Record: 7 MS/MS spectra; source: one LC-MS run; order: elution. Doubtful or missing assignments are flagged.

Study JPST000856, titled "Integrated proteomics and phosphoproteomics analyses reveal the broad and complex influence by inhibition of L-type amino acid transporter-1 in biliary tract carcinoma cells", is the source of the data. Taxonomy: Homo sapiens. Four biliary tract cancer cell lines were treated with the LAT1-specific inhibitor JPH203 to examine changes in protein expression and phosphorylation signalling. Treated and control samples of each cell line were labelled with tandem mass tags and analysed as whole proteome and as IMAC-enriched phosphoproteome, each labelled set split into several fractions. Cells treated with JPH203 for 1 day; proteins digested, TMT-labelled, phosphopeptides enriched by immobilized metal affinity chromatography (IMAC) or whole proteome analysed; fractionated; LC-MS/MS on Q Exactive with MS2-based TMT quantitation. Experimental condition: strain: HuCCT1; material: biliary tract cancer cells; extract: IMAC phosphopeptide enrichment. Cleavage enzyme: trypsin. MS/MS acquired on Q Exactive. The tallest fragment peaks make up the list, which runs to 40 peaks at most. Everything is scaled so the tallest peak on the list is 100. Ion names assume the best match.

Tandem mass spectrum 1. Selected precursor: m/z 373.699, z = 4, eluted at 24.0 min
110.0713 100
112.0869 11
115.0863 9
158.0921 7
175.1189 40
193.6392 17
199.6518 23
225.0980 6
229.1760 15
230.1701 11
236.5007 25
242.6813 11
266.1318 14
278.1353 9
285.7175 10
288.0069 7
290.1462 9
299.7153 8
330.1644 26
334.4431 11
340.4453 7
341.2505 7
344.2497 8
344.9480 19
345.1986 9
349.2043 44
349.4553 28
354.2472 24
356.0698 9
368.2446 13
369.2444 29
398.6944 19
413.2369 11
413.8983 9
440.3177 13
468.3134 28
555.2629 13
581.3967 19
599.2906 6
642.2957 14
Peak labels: 110.0713: H immonium; 112.0869: R-NH3 immonium; 158.0921: y1-NH3; 175.1189: y1; 193.6392: b1^2; 225.0980: int(HS); 230.1701: tag ion; 290.1462: y2; 299.7153: b3^2; 330.1644: y6-H3PO4^2; 349.2043: parent-H3PO4^4; 349.4553: parent-H3PO4^4 13C; 368.2446: b4^2; 398.6944: y7-H3PO4^2; 468.3134: b2-NH3; 581.3967: b3-NH3
Peptide candidates:
1) [+229.1629]-RVLHSGS[+79.9663]RDR (confidence 0.70)
2) [+229.1629]-RVLHS[+79.9663]GSRDR (confidence 0.25)
Protein: Zinc finger CCCH domain-containing protein 13 (ZC3H13, Q5T200)

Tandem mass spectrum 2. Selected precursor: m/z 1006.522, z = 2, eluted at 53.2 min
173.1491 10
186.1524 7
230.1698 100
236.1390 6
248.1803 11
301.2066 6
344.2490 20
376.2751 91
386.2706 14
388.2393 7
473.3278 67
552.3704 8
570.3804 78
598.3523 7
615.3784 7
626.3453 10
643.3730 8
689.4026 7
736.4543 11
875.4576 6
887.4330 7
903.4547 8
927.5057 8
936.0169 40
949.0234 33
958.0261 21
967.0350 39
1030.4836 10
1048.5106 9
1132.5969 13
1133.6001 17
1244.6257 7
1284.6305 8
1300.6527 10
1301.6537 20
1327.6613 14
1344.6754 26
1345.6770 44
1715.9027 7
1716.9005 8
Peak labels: 230.1698: tag ion; 376.2751: y1; 386.2706: b1; 473.3278: y2; 552.3704: y3-H2O; 570.3804: y3; 615.3784: a3; 626.3453: b3-NH3; 643.3730: b3; 875.4576: a5; 903.4547: b5; 1030.4836: b7-NH3; 1344.6754: b10-H3PO4
Peptide candidates:
1) [+229.1629]-RQEMESGITT[+79.9663]PPK[+229.1629] (confidence 0.85)
2) [+229.1629]-RQEMESGIT[+79.9663]TPPK[+229.1629] (confidence 0.10)
Mods: a TMT 6/10/11-plex tag on the N-terminus, phosphorylation on T10 and a TMT 6/10/11-plex tag on K13 | Intensity explained: 52% | Protein: Neurofibromin (NF1, P21359)

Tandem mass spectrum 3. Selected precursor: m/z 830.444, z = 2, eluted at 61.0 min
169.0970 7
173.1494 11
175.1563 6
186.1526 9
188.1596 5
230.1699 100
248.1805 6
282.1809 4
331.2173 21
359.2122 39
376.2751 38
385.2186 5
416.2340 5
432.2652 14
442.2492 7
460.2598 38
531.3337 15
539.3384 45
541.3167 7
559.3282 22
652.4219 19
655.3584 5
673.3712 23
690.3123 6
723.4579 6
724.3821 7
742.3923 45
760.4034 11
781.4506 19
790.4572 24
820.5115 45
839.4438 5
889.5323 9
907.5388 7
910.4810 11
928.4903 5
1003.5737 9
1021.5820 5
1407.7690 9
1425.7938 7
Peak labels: 169.0970: int(PA); 230.1699: tag ion; 282.1809: int(PAI); 331.2173: a1; 359.2122: b1; 376.2751: y1; 432.2652: a2; 442.2492: b2-H2O; 460.2598: b2; 531.3337: a3; 539.3384: y2; 541.3167: b3-H2O; 559.3282: b3; 652.4219: y3; 655.3584: b4-H2O; 673.3712: b4; 723.4579: y4; 742.3923: b5-H3PO4; 781.4506: parent-H3PO4^2; 820.5115: y5; 839.4438: b6-H3PO4; 889.5323: y6-H3PO4; 910.4810: b7-H3PO4; 1003.5737: y7-H3PO4
Peptide candidates:
1) [+229.1629]-ETVNS[+79.9663]PAIYK[+229.1629] (confidence 0.99)
Mods: a TMT 6/10/11-plex tag on the N-terminus, phosphorylation on S5 and a TMT 6/10/11-plex tag on K10 | Intensity explained: 81% | Protein: Probable U3 small nucleolar RNA-associated protein 11 (UTP11, Q9Y3A2)

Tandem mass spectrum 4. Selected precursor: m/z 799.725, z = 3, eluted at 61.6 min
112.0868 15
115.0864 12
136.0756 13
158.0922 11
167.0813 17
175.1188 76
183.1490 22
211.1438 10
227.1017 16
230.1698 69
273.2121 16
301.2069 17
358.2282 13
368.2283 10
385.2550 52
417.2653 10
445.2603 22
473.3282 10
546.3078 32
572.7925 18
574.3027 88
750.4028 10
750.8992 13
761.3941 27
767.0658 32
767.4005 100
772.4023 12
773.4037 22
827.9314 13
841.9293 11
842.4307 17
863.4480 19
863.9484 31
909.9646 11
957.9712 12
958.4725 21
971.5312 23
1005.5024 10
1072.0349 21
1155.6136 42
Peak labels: 112.0868: R-NH3 immonium; 136.0756: Y immonium; 158.0922: y1-NH3; 175.1188: y1; 183.1490: int(PL-CO); 211.1438: int(PL); 227.1017: int(EP); 230.1698: tag ion; 273.2121: a1; 301.2069: b1; 358.2282: b2; 368.2283: y3-NH3; 385.2550: y3; 417.2653: a3; 445.2603: b3; 546.3078: a4; 572.7925: b9^2; 574.3027: b4; 750.4028: y14-H3PO4^2; 750.8992: y14-H3PO4^2 13C; 761.3941: y7-H3PO4; 767.0658: parent-H3PO4^3; 841.9293: b15^2; 842.4307: b15^2 13C; 863.4480: y16-H3PO4^2; 863.9484: y16-H3PO4^2 13C; 957.9712: b17-H3PO4^2; 958.4725: b17-H3PO4^2 13C; 971.5312: y9-H3PO4; 1155.6136: y11-H3PO4
Peptide candidates:
1) [+229.1629]-AGSEPETSRPSPLGSYS[+79.9663]PIR (confidence 0.98)
Mods: a TMT 6/10/11-plex tag on the N-terminus and phosphorylation on S17 | Intensity explained: 77% | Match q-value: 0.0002 | Protein: AP-4 complex accessory subunit RUSC2 (RUSC2, Q8N2Y8)

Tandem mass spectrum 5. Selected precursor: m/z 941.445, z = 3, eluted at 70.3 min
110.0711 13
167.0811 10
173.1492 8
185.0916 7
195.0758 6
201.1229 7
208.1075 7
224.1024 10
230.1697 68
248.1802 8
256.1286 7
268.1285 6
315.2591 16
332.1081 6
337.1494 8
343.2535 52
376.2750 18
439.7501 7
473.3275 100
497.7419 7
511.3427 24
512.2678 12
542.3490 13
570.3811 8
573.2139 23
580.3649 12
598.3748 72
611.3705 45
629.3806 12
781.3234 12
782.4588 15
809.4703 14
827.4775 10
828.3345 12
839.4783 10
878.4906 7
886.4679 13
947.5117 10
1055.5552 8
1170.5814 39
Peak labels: 167.0811: int(SP-H2O); 185.0916: int(SP); 201.1229: int(LS); 230.1697: tag ion; 256.1286: int(PAS); 315.2591: a1; 332.1081: int(SED); 343.2535: b1; 376.2750: y1; 473.3275: y2; 497.7419: y7-H3PO4^2; 511.3427: b3; 542.3490: y3-H3PO4; 570.3811: a4; 573.2139: int(PSGSED); 580.3649: b4-H2O; 598.3748: b4; 629.3806: y4-H3PO4; 782.4588: b6; 827.4775: y6-H3PO4; 839.4783: b7; 1055.5552: b9; 1170.5814: b10
Peptide candidates:
1) [+229.1629]-LPASPSGSEDLSSVSSS[+79.9663]PTSS[+79.9663]PK[+229.1629] (confidence 0.65)
2) [+229.1629]-LPASPSGSEDLSSVS[+79.9663]SSPTSS[+79.9663]PK[+229.1629] (confidence 0.10)
3) [+229.1629]-LPASPSGSEDLSSVSS[+79.9663]SPTSS[+79.9663]PK[+229.1629] (confidence 0.10)
4) [+229.1629]-LPASPSGSEDLSS[+79.9663]VSSSPTSS[+79.9663]PK[+229.1629] (confidence 0.05)
Protein: KAT8 regulatory NSL complex subunit 3 (KANSL3, Q9P2N6)

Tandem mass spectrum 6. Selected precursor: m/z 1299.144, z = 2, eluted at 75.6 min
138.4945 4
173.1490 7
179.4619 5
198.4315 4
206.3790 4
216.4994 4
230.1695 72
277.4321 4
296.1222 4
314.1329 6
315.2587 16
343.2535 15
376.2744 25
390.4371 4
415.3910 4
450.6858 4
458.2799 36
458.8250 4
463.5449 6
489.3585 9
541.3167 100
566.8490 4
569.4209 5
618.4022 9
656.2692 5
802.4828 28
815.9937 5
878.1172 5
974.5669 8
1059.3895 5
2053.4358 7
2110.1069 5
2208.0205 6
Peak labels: 230.1695: tag ion; 296.1222: int(PSE-H2O); 314.1329: int(PSE); 315.2587: a1; 343.2535: b1; 376.2744: y1; 458.2799: b2; 489.3585: y2; 541.3167: b3-H3PO4; 618.4022: y3; 656.2692: int(PPAC[+57.0215]TE); 802.4828: y5; 974.5669: y7
Peptide candidates:
1) [+229.1629]-IDT[+79.9663]PPAC[+57.0215]TEESIATPSEIK[+229.1629] (confidence 0.90)
Mods: a TMT 6/10/11-plex tag on the N-terminus, phosphorylation on T3, carbamidomethylation on C7 and a TMT 6/10/11-plex tag on K19 | Intensity explained: 77% | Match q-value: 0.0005 | Protein: Pre-mRNA cleavage complex 2 protein Pcf11 (PCF11, O94913)

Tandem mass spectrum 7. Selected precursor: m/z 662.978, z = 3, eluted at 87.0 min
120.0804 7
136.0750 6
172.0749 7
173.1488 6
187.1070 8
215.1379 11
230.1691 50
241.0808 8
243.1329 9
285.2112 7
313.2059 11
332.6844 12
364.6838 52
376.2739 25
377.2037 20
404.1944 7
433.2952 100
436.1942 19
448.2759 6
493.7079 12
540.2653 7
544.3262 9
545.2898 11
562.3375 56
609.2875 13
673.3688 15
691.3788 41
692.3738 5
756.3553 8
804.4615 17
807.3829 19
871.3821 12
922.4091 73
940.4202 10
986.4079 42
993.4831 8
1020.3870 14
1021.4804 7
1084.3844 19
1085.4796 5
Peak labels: 120.0804: F immonium; 136.0750: Y immonium; 215.1379: int(LE-CO); 230.1691: tag ion; 243.1329: int(LE); 376.2739: y1; 377.2037: b1; 433.2952: y2; 540.2653: b2; 544.3262: y3-H2O; 562.3375: y3; 609.2875: b3-H3PO4; 673.3688: y4-H2O; 691.3788: y4; 756.3553: b4-H3PO4; 804.4615: y5; 871.3821: b5-H3PO4; 986.4079: b6-H3PO4; 1020.3870: b6-CH4SO; 1084.3844: b6; 1085.4796: b7-H3PO4
Peptide candidates:
1) [+229.1629]-M[+15.9949]YS[+79.9663]FDDVLEEGK[+229.1629] (confidence 0.99)
Mods: a TMT 6/10/11-plex tag on the N-terminus, oxidation on M1, phosphorylation on S3 and a TMT 6/10/11-plex tag on K12 | Intensity explained: 63% | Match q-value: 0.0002 | Protein: LIM domain only protein 7 (LMO7, Q8WWI1)